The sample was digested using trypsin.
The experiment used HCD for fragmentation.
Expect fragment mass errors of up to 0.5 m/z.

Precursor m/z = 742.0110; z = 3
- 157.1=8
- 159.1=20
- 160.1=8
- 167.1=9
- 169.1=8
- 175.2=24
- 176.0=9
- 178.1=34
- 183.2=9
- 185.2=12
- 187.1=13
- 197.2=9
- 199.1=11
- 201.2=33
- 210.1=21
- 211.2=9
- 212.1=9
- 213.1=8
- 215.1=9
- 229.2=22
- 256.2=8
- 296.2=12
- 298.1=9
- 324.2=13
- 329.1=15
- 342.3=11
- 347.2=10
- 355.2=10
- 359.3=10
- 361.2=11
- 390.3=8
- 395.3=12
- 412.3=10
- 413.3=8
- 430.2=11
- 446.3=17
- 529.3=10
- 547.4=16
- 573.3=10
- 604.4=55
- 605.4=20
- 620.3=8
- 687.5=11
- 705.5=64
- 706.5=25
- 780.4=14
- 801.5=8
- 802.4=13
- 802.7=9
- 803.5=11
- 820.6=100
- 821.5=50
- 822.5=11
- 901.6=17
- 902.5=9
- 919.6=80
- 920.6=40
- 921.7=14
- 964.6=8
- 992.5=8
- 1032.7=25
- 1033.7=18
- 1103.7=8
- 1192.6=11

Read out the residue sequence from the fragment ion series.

The 3+ precursor at m/z 742.0110 corresponds to a neutral mass of 2223.011 Da.

The y ions, taken from the C-terminus, build up from water plus a proton (19.018):
y1 175.2: +156.2 = R
y3 359.3: +184.1 = a gap consistent with A + L/I, or P + S
y4 446.3: +87.0 = S
y5 547.4: +101.1 = T
y6 604.4: +57.0 = G
y7 705.5: +101.1 = T
y8 820.6: +115.1 = D
y9 919.6: +99.0 = V
y10 1032.7: +113.1 = L/I
y11 1103.7: +71.0 = A
Whole peptide (MH+) minus the last y ion: 1120.3 = an open gap

b ions read from the N-terminal end; the starting point is a proton (1.007):
b2 229.2: +228.2 = a gap consistent with D + L/I, or E + V, or M + P, or N + N
b3 342.3: +113.1 = L/I
b4 413.3: +71.0 = A
b5 573.3: +160.0 = C(+57.02)
b(n) 992.5: +419.2 = an open gap
b(n) 1192.6: +200.1 = a gap consistent with A + E, or L/I + S, or T + V

Joining the ladders at b 992.5 and y 1103.7: 128.8 = E

So far the sequence reads [gap 228.2]LAC(cam)[gap 419.2]EALVDTGTS[gap 184.1]R, with masses in place of the unread parts. Mass does not tell L from I, so L stands for either.

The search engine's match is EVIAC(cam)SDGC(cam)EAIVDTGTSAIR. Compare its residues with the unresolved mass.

EV accounts for the 228.2 gap (calc. 228.111).
SDGC(cam) accounts for the 419.2 gap (calc. 419.111).
AI accounts for the 184.1 gap (calc. 184.121).
Whole peptide: calculated 2223.015 Da, measured 2223.011.

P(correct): 0.99
Fragment ions: 820.6 (y(8)); 919.6 (y(9)); 705.5 (y(7)); 604.4 (y(6)); 821.5 (y(8) M+1); 920.6 (y(9) M+1); 201.2 (a(2)); 706.5 (y(7) M+1); 1032.7 (y(10)); 175.2 (y(1)); 229.2 (b(2)); 605.4 (y(6) M+1); 1033.7 (y(10) M+1); 446.3 (y(4)); 901.6 (y(9)-H2O); 547.4 (y(5)); 324.2 (b(3)-H2O); 395.3 (b(4)-H2O); 687.5 (y(7)-H2O); 342.3 (b(3)); 1192.6 (b(11)); 573.3 (b(5)); 359.3 (y(3)); 1103.7 (y(11)); 992.5 (b(9)); 413.3 (b(4)); 157.1 (y(1)-H2O); 964.6 (a(9))